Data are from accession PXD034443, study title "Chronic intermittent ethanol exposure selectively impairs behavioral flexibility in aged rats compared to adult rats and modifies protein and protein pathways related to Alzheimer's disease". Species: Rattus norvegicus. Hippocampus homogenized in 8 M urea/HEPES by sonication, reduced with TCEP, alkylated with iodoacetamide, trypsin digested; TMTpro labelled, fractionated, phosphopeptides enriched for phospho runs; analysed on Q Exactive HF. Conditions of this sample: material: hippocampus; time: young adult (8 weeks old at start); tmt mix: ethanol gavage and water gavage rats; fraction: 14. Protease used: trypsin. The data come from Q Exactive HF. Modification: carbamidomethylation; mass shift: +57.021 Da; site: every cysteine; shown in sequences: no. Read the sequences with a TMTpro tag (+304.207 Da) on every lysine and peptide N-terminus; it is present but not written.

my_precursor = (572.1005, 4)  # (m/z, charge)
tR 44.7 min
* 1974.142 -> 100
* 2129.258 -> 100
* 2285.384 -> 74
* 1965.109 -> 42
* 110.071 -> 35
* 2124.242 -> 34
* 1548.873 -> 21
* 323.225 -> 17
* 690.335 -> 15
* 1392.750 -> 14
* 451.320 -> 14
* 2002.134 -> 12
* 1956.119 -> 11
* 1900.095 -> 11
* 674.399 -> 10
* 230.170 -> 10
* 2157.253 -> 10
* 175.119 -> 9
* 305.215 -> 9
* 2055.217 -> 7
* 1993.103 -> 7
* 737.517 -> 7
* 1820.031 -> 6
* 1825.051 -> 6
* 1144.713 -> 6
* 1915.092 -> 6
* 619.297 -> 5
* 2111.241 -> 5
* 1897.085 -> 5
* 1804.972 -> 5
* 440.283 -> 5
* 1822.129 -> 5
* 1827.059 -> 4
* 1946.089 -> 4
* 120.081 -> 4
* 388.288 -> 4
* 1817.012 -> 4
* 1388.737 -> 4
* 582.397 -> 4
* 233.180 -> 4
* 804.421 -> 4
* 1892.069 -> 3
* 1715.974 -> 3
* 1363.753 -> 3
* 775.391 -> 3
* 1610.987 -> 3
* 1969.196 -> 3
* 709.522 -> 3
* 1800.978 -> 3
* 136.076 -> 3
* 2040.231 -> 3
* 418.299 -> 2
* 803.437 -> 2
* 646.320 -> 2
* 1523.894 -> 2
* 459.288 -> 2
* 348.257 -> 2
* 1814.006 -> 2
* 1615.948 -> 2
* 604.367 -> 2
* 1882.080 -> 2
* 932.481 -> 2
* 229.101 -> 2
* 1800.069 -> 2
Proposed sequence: KPSKEEPLFAAR, 90%
Mods: only the fixed ones
Chemical formula: C86[13C]21H176N20[15N]6O27
Precursor mass error: +0.2 ppm
Cleavages seen: 8 of 11
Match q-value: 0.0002
Species: Rattus norvegicus
Neutral mass: 2284.373 Da
Order not shown by the fragments: P2-K4, P7-L8
Peak labels:
120.081 → imm(F)
175.119 → y1+
305.215 → cleaved tag
674.399 → y6+
709.522 → a1+
737.517 → b1+
803.437 → y7+
932.481 → y8+
1548.873 → y11+
1822.129 → b8+
1969.196 → b9+
2040.231 → b10+
2285.384 → parent+